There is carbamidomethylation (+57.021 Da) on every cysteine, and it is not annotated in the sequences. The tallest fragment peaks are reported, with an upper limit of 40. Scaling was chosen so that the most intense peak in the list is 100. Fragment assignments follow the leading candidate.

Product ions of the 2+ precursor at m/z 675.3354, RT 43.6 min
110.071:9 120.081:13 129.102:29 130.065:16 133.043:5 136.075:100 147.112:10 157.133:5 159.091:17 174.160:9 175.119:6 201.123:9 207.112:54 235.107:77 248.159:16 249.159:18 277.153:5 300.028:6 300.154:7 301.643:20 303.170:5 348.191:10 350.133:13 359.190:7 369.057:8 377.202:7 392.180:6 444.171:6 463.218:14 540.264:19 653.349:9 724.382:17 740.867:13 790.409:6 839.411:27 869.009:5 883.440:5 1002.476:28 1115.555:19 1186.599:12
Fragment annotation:
147.112,y1
248.159,y2
377.202,y3
540.264,y4
653.349,y5
724.382,y6
839.411,y7
1002.476,y8
1115.555,y9
1186.599,y10
235.107,b2
348.191,b3
129.102,y1-H2O
359.190,y3-H2O
207.112,a2
249.159,int. LY-CO
277.153,int. LY
300.154,int. DAL
350.133,int. YDA
392.180,int. LYD
463.218,int. ALYD
136.075,imm(Y)
Sequences that fit:
1) YALYDALYETK 99%
Modifications: none; Formula: C64H92N12O20; Cleavages seen: 10 of 10; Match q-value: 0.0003; Order not fixed by the main ion series: none

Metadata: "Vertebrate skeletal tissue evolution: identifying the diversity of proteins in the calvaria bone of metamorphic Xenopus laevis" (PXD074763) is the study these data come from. Organism of origin: Xenopus laevis. The study characterises the protein composition of calvaria (frontoparietal) bone from metamorphic Xenopus laevis tadpoles, to compare variation between sister proteins produced by gene duplication. Bone matrix proteins were extracted sequentially with guanidine (E1) and then EDTA (E2) and analysed by shotgun proteomics. Stage NF60 calvaria cleaned with collagenase/trypsin and dried, chondroitinase-treated, then extracted sequentially with 4 M guanidine (E1) and 0.5 M EDTA (E2). SP3 cleanup and trypsin digestion, reversed-phase nanoLC on UltiMate 3000 with Q Exactive HF-X, HCD. The sample: material: calvaria bone (frontoparietal); time: stage NF60 (metamorphic tadpole). Proteolysis: trypsin. The mass spectrometer used was Q Exactive HF-X, with HCD as the fragmentation method.